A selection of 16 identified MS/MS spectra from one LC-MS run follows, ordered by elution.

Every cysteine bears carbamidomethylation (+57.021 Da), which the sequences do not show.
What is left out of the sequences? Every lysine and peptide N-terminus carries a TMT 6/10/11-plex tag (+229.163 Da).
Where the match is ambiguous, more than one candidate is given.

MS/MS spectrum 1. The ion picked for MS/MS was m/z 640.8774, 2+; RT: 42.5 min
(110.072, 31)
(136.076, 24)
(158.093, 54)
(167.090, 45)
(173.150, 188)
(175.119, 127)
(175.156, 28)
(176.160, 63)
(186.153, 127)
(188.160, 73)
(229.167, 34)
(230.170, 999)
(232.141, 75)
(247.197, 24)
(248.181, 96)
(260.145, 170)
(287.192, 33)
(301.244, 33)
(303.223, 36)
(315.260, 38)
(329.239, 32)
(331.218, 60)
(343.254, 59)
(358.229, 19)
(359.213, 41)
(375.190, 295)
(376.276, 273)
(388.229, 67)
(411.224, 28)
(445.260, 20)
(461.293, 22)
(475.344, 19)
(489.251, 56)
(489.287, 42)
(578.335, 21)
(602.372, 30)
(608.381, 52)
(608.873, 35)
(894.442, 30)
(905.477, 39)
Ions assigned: 376.276 (y1+ +K) | 578.335 (y3+ +SD) | 331.218 (b1+ +T) | 489.287 (b3+ +GT) | 602.372 (b4+ +L) | 905.477 (b7+ +TSD) | 303.223 (a1+) | 461.293 (a3+) | 230.170 (tag ion)
Hits: {"TGTLTSDK": "very high"}
Modifications: only the fixed ones; Taxon: Emiliania huxleyi; Measured neutral mass: 1279.740 Da; Order not shown by the fragments: G2-T3, S6-D7

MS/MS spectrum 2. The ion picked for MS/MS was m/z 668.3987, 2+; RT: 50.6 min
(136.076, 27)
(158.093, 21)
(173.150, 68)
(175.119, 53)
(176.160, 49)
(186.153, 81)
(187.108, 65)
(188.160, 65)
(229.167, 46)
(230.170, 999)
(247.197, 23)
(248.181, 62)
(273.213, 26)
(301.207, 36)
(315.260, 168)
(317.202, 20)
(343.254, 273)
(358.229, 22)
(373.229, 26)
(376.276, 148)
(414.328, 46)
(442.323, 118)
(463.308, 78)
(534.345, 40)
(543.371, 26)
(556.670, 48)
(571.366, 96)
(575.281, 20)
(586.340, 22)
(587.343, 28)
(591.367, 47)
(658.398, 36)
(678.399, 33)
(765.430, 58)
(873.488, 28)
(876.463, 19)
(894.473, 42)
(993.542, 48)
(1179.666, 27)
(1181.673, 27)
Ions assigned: 376.276 (y1+ +K) | 463.308 (y2+ +S) | 534.345 (y3+ +A) | 591.367 (y4+ +G) | 678.399 (y5+ +S) | 765.430 (y6+ +S) | 894.473 (y7+ +E) | 993.542 (y8+ +V) | 343.254 (b1+ +L) | 442.323 (b2+ +V) | 571.366 (b3+ +E) | 658.398 (b4+ +S) | 873.488 (b7+ +SGA) | 876.463 (y7-H2O+) | 315.260 (a1+) | 414.328 (a2+) | 543.371 (a3+) | 230.170 (tag ion)
Hits: {"LVESSGASK": "very high"}
Modifications: only the fixed ones; Measured neutral mass: 1334.783 Da; Order not shown by the fragments: none

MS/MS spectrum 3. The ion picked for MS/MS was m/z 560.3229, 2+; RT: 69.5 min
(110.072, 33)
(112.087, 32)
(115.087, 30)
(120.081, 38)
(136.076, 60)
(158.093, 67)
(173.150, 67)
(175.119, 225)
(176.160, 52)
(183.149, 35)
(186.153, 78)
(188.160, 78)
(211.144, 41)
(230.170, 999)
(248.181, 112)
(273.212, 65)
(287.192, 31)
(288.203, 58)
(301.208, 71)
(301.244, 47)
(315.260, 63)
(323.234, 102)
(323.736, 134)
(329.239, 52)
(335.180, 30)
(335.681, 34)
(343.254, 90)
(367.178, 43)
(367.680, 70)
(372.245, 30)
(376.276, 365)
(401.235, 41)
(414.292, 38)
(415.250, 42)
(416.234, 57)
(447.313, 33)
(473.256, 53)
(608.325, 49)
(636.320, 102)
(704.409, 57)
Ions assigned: 175.119 (y1+ +R) | 704.409 (y6+) | 301.208 (b1+ +A) | 416.234 (b2+ +D) | 473.256 (b3+ +G) | 636.320 (b4+ +Y) | 158.093 (y1-NH3+) | 273.212 (a1+) | 608.325 (a4+) | 112.087 (immonium R-NH3) | 136.076 (immonium Y) | 230.170 (tag ion)
Hits: {"ADGYPLVR": "very high"}
Modifications: only the fixed ones; Measured neutral mass: 1118.631 Da; Order not shown by the fragments: P5-V7

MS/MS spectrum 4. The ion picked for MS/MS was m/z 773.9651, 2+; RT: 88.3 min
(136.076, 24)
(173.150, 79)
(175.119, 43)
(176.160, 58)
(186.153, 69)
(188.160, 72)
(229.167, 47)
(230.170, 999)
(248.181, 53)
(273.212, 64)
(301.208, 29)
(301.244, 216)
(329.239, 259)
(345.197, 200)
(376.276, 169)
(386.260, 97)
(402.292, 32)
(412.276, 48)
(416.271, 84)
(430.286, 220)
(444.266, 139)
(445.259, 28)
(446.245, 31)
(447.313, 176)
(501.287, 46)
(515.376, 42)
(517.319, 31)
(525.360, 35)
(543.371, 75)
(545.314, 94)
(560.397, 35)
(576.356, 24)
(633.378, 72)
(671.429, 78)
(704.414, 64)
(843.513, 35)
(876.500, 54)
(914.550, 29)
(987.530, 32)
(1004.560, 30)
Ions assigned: 376.276 (y1+ +K) | 447.313 (y2+ +A) | 576.356 (y3+ +E) | 633.378 (y4+ +G) | 704.414 (y5+ +A) | 876.500 (y7+ +TA) | 1004.560 (y8+ +Q) | 329.239 (b1+ +V) | 430.286 (b2+ +T) | 543.371 (b3+ +I) | 671.429 (b4+ +Q) | 843.513 (b6+ +TA) | 914.550 (b7+ +A) | 987.530 (y8-NH3+) | 412.276 (b2-H2O+) | 525.360 (b3-H2O+) | 301.244 (a1+) | 402.292 (a2+) | 515.376 (a3+) | 230.170 (tag ion)
Hits: {"VTIQTAAGEAK": "very high"}
Modifications: only the fixed ones; Taxon: Emiliania huxleyi; Measured neutral mass: 1545.916 Da; Order not shown by the fragments: T5-A6

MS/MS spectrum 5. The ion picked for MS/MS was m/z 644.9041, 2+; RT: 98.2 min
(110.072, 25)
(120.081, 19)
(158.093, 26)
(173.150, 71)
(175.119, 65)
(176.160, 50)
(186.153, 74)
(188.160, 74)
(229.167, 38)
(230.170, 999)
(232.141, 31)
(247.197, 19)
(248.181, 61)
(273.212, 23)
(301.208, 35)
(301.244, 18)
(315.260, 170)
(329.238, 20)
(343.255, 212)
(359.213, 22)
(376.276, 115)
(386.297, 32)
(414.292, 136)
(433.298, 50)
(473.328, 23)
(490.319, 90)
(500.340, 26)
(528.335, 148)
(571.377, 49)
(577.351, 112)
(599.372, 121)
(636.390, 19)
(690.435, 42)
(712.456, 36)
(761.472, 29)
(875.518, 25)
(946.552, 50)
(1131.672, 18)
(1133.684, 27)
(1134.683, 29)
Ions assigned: 376.276 (y1+ +K) | 433.298 (y2+ +G) | 490.319 (y3+ +G) | 577.351 (y4+ +S) | 690.435 (y5+ +L) | 761.472 (y6+ +A) | 875.518 (y7+ +N) | 946.552 (y8+ +A) | 343.255 (b1+ +L) | 414.292 (b2+ +A) | 528.335 (b3+ +N) | 599.372 (b4+ +A) | 712.456 (b5+ +L) | 315.260 (a1+) | 386.297 (a2+) | 500.340 (a3+) | 571.377 (a4+) | 636.390 (parent-NH3++) | 230.170 (tag ion)
Hits: {"LANALSGGK": "very high"}
Modifications: only the fixed ones; Measured neutral mass: 1287.794 Da; Order not shown by the fragments: none

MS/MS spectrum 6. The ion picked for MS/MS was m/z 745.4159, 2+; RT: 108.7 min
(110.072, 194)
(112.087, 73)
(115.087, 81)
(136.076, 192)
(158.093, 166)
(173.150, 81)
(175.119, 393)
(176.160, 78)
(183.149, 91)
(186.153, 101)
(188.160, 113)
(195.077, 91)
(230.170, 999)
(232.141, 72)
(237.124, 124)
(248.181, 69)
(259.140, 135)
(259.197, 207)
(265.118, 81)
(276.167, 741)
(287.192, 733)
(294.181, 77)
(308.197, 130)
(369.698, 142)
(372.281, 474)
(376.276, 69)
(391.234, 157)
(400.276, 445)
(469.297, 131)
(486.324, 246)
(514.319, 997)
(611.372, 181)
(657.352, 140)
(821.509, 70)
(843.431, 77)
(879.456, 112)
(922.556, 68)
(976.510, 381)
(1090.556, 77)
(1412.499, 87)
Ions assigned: 175.119 (y1+ +R) | 276.167 (y2+ +T) | 879.456 (y7+) | 976.510 (y8+ +P) | 1090.556 (y9+ +N) | 287.192 (b1+ +G) | 400.276 (b2+ +L) | 514.319 (b3+ +N) | 611.372 (b4+ +P) | 821.509 (b6+ +PI) | 922.556 (b7+ +T) | 158.093 (y1-NH3+) | 259.140 (y2-NH3+) | 259.197 (a1+) | 372.281 (a2+) | 486.324 (a3+) | 237.124 (internal-TY-CO) | 265.118 (internal-TY) | 308.197 (internal-PPI) | 112.087 (immonium R-NH3) | 136.076 (immonium Y) | 230.170 (tag ion)
Hits: {"GLNPPITYETR": "very high"}
Modifications: only the fixed ones; Measured neutral mass: 1488.817 Da; Order not shown by the fragments: P5-I6, Y8-E9

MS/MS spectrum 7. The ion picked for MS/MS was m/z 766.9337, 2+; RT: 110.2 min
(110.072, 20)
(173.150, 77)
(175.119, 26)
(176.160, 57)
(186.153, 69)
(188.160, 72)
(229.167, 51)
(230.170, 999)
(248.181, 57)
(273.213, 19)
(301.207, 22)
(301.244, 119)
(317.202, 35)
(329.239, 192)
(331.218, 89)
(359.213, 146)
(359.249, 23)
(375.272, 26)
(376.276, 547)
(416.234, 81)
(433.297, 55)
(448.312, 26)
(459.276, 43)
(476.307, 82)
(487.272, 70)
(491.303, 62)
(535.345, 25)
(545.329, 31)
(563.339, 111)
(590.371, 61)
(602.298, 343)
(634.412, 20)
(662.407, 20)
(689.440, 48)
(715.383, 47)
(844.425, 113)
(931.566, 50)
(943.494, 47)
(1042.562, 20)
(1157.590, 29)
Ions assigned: 376.276 (y1+ +K) | 491.303 (y2+ +D) | 590.371 (y3+ +V) | 689.440 (y4+ +V) | 931.566 (y6+ +LE) | 359.213 (b1+ +E) | 416.234 (b2+ +G) | 487.272 (b3+ +A) | 602.298 (b4+ +D) | 715.383 (b5+ +L) | 844.425 (b6+ +E) | 943.494 (b7+ +V) | 1042.562 (b8+ +V) | 1157.590 (b9+ +D) | 359.249 (y1-NH3+) | 331.218 (a1+) | 459.276 (a3+) | 230.170 (tag ion)
Hits: {"EGADLEVVDK": "very high"}
Modifications: only the fixed ones; Measured neutral mass: 1531.853 Da; Order not shown by the fragments: none

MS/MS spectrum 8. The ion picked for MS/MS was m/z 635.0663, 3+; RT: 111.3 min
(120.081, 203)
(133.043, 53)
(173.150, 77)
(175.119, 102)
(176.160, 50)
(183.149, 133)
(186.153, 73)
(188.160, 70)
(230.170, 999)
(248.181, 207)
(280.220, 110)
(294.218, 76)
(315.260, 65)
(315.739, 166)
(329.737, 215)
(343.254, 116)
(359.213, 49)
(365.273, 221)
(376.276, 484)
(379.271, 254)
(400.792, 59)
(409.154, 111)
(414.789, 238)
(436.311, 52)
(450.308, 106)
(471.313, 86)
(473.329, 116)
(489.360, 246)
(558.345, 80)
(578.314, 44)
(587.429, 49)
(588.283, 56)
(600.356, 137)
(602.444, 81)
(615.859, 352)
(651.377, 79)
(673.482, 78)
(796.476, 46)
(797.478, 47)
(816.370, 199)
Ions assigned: 376.276 (y1+ +K) | 489.360 (y2+ +L) | 602.444 (y3+ +L) | 673.482 (y4+ +A) | 587.429 (b1+ +K) | 294.218 (b1++) | 329.737 (b2++ +A) | 379.271 (b3++ +V) | 414.789 (b4++ +A) | 450.308 (b5++ +A) | 558.345 (b7++ +TD) | 615.859 (b8++ +D) | 651.377 (b9++ +A) | 230.170 (tag ion)
Hits: {"KAVAATDDALLK": "very high"}
Modifications: only the fixed ones; Taxon: Emiliania huxleyi; Measured neutral mass: 1902.177 Da; Order not shown by the fragments: T6-D7

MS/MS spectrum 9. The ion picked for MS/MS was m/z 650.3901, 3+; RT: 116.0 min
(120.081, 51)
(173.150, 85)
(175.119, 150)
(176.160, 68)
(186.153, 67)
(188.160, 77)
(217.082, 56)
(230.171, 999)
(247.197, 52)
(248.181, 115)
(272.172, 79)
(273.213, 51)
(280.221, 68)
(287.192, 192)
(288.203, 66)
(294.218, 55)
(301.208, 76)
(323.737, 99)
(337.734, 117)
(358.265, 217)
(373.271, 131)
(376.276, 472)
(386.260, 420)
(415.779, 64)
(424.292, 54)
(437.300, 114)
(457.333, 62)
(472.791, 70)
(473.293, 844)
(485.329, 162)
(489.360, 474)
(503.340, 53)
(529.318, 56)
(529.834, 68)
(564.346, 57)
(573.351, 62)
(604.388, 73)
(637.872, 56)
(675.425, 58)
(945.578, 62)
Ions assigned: 376.276 (y1+ +K) | 489.360 (y2+ +L) | 604.388 (y3+ +D) | 675.425 (y4+ +A) | 294.218 (b1++ +K) | 337.734 (b2++ +S) | 415.779 (b4++ +VG) | 945.578 (b5+ +D) | 473.293 (b5++) | 529.834 (b6++ +L) | 573.351 (b7++ +S) | 637.872 (b8++ +E) | 358.265 (y1-H2O+) | 564.346 (b7-H2O++) | 217.082 (internal-SE) | 230.171 (tag ion)
Hits: {"KSVGDLSEADLK": "very high"}
Modifications: only the fixed ones; Measured neutral mass: 1948.148 Da; Order not shown by the fragments: V3-G4

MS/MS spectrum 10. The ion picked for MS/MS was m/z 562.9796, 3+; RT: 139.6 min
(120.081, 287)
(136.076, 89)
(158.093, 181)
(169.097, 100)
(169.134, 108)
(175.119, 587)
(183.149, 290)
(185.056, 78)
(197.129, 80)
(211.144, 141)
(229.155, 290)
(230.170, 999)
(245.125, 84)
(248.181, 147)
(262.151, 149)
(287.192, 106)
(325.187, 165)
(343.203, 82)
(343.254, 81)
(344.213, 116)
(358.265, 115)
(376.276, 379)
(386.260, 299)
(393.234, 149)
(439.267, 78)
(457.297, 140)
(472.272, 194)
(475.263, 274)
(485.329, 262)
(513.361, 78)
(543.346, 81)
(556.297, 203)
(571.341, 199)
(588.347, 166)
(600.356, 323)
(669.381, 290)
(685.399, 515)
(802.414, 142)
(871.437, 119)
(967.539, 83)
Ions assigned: 175.119 (y1+ +R) | 262.151 (y2+ +S) | 475.263 (y4+ +NV) | 588.347 (y5+ +L) | 685.399 (y6+ +P) | 343.203 (y6++) | 287.192 (b1+ +G) | 386.260 (b2+ +V) | 485.329 (b3+ +V) | 600.356 (b4+ +D) | 802.414 (b6+ +SD) | 158.093 (y1-NH3+) | 245.125 (y2-NH3+) | 669.381 (b5-H2O+) | 871.437 (b7-H2O+) | 358.265 (a2+) | 183.149 (internal-LP-CO) | 211.144 (internal-LP) | 325.187 (internal-PLN) | 230.170 (tag ion)
Hits: {"GVVDSDSLPLNVSR": "very high"}
Modifications: only the fixed ones; Taxon: Emiliania huxleyi; Measured neutral mass: 1685.917 Da; Order not shown by the fragments: S5-D6, S7-L8, N11-V12

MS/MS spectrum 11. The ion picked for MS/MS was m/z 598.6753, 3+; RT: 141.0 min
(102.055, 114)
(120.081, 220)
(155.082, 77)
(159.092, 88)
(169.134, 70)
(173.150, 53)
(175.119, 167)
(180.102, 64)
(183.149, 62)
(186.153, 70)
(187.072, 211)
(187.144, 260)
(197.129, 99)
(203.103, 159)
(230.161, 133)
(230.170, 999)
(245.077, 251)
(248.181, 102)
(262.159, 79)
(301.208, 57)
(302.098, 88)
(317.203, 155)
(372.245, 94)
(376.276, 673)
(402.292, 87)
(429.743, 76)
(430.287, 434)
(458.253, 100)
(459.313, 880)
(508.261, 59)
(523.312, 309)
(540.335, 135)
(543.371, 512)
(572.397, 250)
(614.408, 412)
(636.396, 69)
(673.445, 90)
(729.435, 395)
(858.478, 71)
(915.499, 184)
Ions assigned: 376.276 (y1+ +K) | 523.312 (y2+ +M(+15.99)) | 262.159 (y2++) | 636.396 (y3+ +L) | 317.203 (b1+ +S) | 430.287 (b2+ +I) | 543.371 (b3+ +I) | 614.408 (b4+ +A) | 729.435 (b5+ +D) | 858.478 (b6+ +E) | 915.499 (b7+ +G) | 459.313 (y2-CH4SO+) | 230.161 (y2-CH4SO++) | 572.397 (y3-CH4SO+) | 673.445 (y4-CH4SO+) | 402.292 (a2+) | 187.072 (internal-AD) | 245.077 (internal-DE) | 302.098 (internal-DEG) | 102.055 (immonium E) | 230.170 (tag ion)
Hits: {"SIIADEGAATLM(+15.99)K": "very high"}
Modifications: oxidation on M12; Measured neutral mass: 1793.004 Da; Order not shown by the fragments: A8-T10

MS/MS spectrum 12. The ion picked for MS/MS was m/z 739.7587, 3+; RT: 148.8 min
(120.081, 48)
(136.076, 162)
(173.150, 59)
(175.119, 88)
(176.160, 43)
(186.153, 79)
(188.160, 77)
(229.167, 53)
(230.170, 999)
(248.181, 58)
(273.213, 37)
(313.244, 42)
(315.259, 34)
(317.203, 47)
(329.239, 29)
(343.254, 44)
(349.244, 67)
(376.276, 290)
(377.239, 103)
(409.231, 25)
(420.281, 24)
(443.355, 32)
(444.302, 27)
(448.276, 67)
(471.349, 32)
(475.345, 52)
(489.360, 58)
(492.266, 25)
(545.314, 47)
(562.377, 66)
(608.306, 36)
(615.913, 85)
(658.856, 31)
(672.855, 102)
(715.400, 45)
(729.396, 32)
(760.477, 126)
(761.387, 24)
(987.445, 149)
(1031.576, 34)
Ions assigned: 376.276 (y1+ +K) | 475.345 (y2+ +V) | 562.377 (y3+ +S) | 760.477 (y5+ +PT) | 615.913 (y7++ +KL) | 377.239 (b1+ +F) | 448.276 (b2+ +A) | 608.306 (b3+ +C) | 987.445 (b6+ +TYD) | 672.855 (b7++ +K) | 729.396 (b8++ +L) | 349.244 (a1+) | 420.281 (a2+) | 443.355 (internal-KL-CO) | 471.349 (internal-KL) | 120.081 (immonium F) | 136.076 (immonium Y) | 230.170 (tag ion)
Hits: {"FACTYDKLPTSVK": "very high"}
Modifications: only the fixed ones; Measured neutral mass: 2216.254 Da; Order not shown by the fragments: T4-D6, P9-T10

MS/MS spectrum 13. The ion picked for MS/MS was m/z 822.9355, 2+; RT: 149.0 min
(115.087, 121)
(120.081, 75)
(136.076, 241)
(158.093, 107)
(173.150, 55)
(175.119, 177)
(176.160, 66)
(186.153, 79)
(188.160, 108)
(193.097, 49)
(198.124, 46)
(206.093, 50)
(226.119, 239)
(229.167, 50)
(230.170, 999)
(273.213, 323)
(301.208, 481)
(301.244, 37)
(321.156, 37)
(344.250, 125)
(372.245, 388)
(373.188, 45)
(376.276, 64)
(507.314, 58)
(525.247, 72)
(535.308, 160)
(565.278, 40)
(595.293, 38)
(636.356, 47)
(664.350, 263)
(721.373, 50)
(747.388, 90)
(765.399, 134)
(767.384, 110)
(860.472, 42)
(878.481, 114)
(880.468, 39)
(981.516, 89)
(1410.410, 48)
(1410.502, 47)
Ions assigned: 175.119 (y1+ +R) | 767.384 (y6+) | 880.468 (y7+ +L) | 981.516 (y8+ +T) | 301.208 (b1+ +A) | 372.245 (b2+ +A) | 535.308 (b3+ +Y) | 664.350 (b4+ +E) | 765.399 (b5+ +T) | 878.481 (b6+ +L) | 158.093 (y1-NH3+) | 321.156 (y2-NH3+) | 525.247 (y4-NH3+) | 747.388 (b5-H2O+) | 860.472 (b6-H2O+) | 273.213 (a1+) | 344.250 (a2+) | 507.314 (a3+) | 636.356 (a4+) | 198.124 (internal-PQ-CO) | 226.119 (internal-PQ) | 373.188 (internal-PQF) | 120.081 (immonium F) | 136.076 (immonium Y) | 230.170 (tag ion)
Hits: {"AAYETLPQFGYR": "very high"}
Modifications: only the fixed ones; Taxon: Emiliania huxleyi; Measured neutral mass: 1643.856 Da; Order not shown by the fragments: P7-Y11

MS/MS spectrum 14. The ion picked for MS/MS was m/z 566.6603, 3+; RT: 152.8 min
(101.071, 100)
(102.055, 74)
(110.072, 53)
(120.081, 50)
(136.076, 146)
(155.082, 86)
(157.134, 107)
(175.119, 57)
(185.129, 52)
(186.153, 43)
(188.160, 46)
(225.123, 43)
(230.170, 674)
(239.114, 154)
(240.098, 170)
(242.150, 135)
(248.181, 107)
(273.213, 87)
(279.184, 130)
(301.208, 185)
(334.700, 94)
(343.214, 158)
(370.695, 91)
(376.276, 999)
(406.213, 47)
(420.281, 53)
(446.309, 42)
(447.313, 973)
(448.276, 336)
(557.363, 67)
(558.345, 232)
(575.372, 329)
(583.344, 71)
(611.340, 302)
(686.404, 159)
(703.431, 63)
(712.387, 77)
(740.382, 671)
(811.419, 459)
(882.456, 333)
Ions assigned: 376.276 (y1+ +K) | 447.313 (y2+ +A) | 575.372 (y3+ +Q) | 703.431 (y4+ +Q) | 301.208 (b1+ +A) | 448.276 (b2+ +F) | 611.340 (b3+ +Y) | 740.382 (b4+ +E) | 811.419 (b5+ +A) | 882.456 (b6+ +A) | 557.363 (y3-H2O+) | 558.345 (y3-NH3+) | 686.404 (y4-NH3+) | 273.213 (a1+) | 420.281 (a2+) | 583.344 (a3+) | 712.387 (a4+) | 157.134 (internal-AL-CO) | 185.129 (internal-AL) | 242.150 (internal-LQ) | 101.071 (immonium Q) | 102.055 (immonium E) | 120.081 (immonium F) | 136.076 (immonium Y) | 230.170 (tag ion)
Hits: {"AFYEAALQQAK": "very high"}
Modifications: only the fixed ones; Measured neutral mass: 1696.959 Da; Order not shown by the fragments: none

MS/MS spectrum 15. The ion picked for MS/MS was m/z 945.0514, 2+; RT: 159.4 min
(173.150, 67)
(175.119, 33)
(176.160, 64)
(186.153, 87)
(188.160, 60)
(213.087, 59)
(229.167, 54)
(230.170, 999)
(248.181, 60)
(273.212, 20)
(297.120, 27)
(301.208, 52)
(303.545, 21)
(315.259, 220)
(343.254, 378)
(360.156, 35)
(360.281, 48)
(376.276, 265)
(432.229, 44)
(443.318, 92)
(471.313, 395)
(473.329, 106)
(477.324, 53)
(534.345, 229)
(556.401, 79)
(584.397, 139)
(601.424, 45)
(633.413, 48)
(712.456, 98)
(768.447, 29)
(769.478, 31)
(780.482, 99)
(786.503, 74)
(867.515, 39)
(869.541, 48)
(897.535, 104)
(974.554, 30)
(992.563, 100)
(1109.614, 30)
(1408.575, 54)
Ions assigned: 376.276 (y1+ +K) | 477.324 (y2+ +T) | 534.345 (y3+ +G) | 633.413 (y4+ +V) | 780.482 (y5+ +F) | 992.563 (y7+ +PD) | 343.254 (b1+ +L) | 471.313 (b2+ +Q) | 584.397 (b3+ +L) | 712.456 (b4+ +Q) | 769.478 (b5+ +G) | 897.535 (b6+ +Q) | 1109.614 (b8+ +PD) | 974.554 (y7-H2O+) | 315.259 (a1+) | 443.318 (a2+) | 556.401 (a3+) | 869.541 (a6+) | 213.087 (internal-PD) | 360.156 (internal-PDF) | 230.170 (tag ion)
Hits: {"LQLQGQPDFVGTK": "very high"}
Modifications: only the fixed ones; Taxon: Emiliania huxleyi; Measured neutral mass: 1888.088 Da; Order not shown by the fragments: P7-D8

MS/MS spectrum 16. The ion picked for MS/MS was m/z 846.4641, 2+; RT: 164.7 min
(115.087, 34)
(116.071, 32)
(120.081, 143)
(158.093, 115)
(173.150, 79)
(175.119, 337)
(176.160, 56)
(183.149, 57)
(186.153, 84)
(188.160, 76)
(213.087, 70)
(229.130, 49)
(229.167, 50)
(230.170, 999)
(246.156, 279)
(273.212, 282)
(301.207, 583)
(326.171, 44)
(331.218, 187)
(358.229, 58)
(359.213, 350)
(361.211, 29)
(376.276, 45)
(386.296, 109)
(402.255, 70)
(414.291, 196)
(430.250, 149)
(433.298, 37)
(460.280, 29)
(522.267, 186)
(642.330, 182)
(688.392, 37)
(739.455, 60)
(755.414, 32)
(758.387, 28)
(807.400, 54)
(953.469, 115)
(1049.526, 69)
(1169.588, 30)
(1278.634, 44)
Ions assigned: 175.119 (y1+ +R) | 953.469 (y9+) | 1278.634 (y12+ +PID) | 301.207 (b1+ +A) | 414.291 (b2+ +L) | 739.455 (b5+ +PID) | 158.093 (y1-NH3+) | 807.400 (y7-H2O+) | 273.212 (a1+) | 386.296 (a2+) | 326.171 (internal-PID) | 120.081 (immonium F) | 230.170 (tag ion)
Hits: {"ALPIDGASVTTFDR": "high"}
Modifications: only the fixed ones; Measured neutral mass: 1690.914 Da; Order not shown by the fragments: P3-D5, G6-D13
Apparently also in the isolation window: EAPDLEGLDFEAR (2+), giving 246.156 (y2+) | 430.250 (b2+) | 522.267 (y4+) | 642.330 (b4+) | 755.414 (b5+) | 1049.526 (y9+) | 1169.588 (b9+)

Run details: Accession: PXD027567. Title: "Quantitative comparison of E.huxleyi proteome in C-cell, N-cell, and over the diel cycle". The sample analysed here came from Emiliania huxleyi. The protease here was trypsin. MS instrument: Q Exactive HF | fragmentation: HCD.